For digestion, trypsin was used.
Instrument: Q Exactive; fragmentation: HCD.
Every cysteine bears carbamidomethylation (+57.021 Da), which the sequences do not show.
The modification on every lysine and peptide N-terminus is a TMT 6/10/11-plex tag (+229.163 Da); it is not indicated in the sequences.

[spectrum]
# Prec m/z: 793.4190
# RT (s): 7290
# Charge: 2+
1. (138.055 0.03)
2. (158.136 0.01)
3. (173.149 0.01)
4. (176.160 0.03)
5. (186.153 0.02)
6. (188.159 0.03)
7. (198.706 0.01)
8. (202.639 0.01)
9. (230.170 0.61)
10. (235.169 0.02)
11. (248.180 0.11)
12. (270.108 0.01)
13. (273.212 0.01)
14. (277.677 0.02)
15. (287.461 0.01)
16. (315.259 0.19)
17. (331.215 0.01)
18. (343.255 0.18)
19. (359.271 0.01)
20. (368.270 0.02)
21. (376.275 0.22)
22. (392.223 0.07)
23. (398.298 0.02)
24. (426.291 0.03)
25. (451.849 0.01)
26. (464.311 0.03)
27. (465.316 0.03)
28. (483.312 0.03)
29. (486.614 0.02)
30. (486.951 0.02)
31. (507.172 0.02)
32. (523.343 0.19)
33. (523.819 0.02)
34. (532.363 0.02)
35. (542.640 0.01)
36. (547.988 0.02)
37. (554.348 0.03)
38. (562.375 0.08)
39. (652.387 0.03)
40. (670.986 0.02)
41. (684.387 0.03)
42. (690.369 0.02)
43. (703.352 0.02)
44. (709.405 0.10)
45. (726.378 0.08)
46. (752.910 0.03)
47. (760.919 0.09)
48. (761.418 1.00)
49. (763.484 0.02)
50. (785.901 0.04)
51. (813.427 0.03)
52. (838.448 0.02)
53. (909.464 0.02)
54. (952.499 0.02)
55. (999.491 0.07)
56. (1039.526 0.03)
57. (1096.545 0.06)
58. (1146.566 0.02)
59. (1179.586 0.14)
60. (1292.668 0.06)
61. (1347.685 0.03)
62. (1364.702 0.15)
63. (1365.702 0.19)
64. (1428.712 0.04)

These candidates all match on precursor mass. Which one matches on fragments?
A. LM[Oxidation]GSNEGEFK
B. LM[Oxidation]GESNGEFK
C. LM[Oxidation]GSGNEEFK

A, which is LM[Oxidation]GSNEGEFK. The counts of b and y ions that match are 9 for A, 7 for B and 7 for C.

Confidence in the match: near certain, 99%
Ion assignments:
- 761.418: parent-CH4SO^2+
- 230.170: cleaved tag
- 376.275: y1
- 315.259: a1
- 523.343: y2
- 343.255: b1
- 1179.586: y9-CH4SO
- 709.405: y4
- 999.491: b8-CH4SO
- 1096.545: y8
- 426.291: b2-CH4SO
- 684.387: b5-CH4SO
- 813.427: b6-CH4SO
- 652.387: y3
- 1039.526: y7
- 483.312: b3-CH4SO
- 838.448: y5
- 952.499: y6
- 1146.566: b9-CH4SO